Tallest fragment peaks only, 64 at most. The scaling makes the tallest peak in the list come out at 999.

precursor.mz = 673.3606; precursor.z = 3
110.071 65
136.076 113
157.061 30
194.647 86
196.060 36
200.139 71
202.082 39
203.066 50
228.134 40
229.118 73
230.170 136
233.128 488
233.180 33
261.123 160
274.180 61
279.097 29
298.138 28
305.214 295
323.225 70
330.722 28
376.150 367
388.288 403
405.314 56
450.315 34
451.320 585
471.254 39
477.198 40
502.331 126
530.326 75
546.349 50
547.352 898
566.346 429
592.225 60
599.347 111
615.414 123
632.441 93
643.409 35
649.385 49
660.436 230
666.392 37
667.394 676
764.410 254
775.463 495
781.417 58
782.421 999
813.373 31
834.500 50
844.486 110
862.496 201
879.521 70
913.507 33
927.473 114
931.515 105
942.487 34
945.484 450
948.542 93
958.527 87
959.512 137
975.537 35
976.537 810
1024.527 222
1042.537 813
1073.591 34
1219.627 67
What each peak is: 451.320 -> y1 +K(tmtpro), 566.346 -> y2 +D, 667.394 -> y3 +T, 782.421 -> y4 +D, 945.484 -> y5 +Y, 1042.537 -> y6 +P, 547.352 -> b2 +K(tmtpro)N, 274.180 -> b2^2+, 660.436 -> b3 +I, 330.722 -> b3^2+, 775.463 -> b4 +D, 862.496 -> b5 +S, 976.537 -> b6 +N, 1073.591 -> b7 +P, 649.385 -> y3-H2O, 764.410 -> y4-H2O, 927.473 -> y5-H2O, 1024.527 -> y6-H2O, 530.326 -> b2-NH3, 643.409 -> b3-NH3, 844.486 -> b5-H2O, 958.527 -> b6-H2O, 959.512 -> b6-NH3, 1219.627 -> b8-NH3, 405.314 -> a1, 632.441 -> a3, 834.500 -> a5, 948.542 -> a6, 200.139 -> int(NI-CO), 202.082 -> int(SN), 203.066 -> int(DS), 228.134 -> int(NI), 229.118 -> int(ID), 233.128 -> int(PY-CO), 261.123 -> int(PY), 279.097 -> int(YD), 376.150 -> int(PYD), 477.198 -> int(PYDT), 592.225 -> int(PYDTD), 136.076 -> immonium Y, 305.214 -> whole tag
Best match: K(tmtpro)NIDSNPYDTDK(tmtpro)
Probability correct: 60%
Also possible: (tmtpro)-KNIDSNPYDTDK(tmtpro) - 40%
Measured neutral mass: 2017.060 Da

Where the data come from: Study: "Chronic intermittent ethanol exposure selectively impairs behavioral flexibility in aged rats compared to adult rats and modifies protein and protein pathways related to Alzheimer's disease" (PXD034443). Sample source (organism): Rattus norvegicus. Experimental condition: material: hippocampus; time: young adult (8 weeks old at start); tmt mix: ethanol gavage and water gavage rats; fraction: 17. Proteolysis was carried out with trypsin. The mass spectrometer used for acquisition was Q Exactive HF.